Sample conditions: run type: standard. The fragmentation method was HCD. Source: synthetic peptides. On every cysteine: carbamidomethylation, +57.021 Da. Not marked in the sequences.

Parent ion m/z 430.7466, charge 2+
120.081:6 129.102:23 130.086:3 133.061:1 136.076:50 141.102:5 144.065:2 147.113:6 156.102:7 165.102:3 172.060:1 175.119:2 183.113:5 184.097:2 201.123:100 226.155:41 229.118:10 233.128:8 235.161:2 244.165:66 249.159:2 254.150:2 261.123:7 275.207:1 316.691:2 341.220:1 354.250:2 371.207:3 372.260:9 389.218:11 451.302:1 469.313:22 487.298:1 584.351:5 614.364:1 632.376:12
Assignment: DIYPKPK
Chance of being right: 99%
Formula: C41H65N9O11; Theoretical neutral mass: 859.4804 Da; Mass error: -2.0 ppm; Matched intensity: 88%; Cleavages seen: 5 of 6; Observed mass: 859.479 Da; Order taken from the database: D1-I2
Fragment matches: 129.102: y1-18, 130.086: y1-17, 136.076: imm(Y), 147.113: y1, 201.123: a2, 226.155: y2-18, 229.118: b2, 233.128: internal-YP-28, 235.161: y4^2, 244.165: y2, 261.123: internal-YP, 316.691: y5^2, 354.250: y3-18, 372.260: y3, 389.218: internal-YPK, 451.302: y4-18, 469.313: y4, 632.376: y5